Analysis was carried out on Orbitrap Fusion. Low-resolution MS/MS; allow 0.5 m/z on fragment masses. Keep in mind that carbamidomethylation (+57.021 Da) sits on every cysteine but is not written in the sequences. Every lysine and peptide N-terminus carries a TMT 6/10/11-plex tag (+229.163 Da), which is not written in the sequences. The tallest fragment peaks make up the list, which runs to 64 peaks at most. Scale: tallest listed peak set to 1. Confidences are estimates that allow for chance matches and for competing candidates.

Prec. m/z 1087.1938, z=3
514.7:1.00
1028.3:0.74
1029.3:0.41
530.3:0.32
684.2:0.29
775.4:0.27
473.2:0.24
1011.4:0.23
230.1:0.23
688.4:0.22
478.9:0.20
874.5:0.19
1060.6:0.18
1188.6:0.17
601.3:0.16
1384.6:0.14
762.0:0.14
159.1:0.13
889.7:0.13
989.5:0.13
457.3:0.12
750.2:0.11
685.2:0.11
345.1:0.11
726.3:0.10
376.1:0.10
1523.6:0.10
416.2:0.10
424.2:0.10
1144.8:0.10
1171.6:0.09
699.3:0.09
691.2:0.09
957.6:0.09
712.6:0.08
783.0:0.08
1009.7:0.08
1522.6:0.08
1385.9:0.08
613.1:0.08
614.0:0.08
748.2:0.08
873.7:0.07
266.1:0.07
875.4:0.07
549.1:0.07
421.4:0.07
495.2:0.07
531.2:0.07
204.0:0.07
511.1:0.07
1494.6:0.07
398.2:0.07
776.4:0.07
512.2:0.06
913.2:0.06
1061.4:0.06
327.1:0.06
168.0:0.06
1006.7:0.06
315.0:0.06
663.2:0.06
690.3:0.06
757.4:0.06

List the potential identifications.
DAPERDDPPASAAWS[+79.9663]PVQADVSSAGPK
Probability: 99%

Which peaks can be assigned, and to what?
y1 = 376.1, y2 = 473.2, y3 = 530.3, y4 = 601.3, y5 = 688.4, y6 = 775.4, y7 = 874.5, y8 = 989.5, y9 = 1060.6, y10 = 1188.6, y12 = 1384.6, b1 = 345.1, b2 = 416.2, b6(2+) = 457.3, b7 = 1028.3, b7(2+) = 514.7, b12(2+) = 726.3, b13 = 1522.6, b13(2+) = 762.0, y6-18 = 757.4, y10-17 = 1171.6, b2-18 = 398.2, b7-17 = 1011.4, b15-98(2+) = 889.7, b20-98(2+) = 1144.8, imm. W = 159.1, y3+i = 531.2, y7+i = 875.4, b7+i = 1029.3

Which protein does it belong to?
Protein transport protein Sec16B (SEC16B, Q96JE7), residues 244 to 270.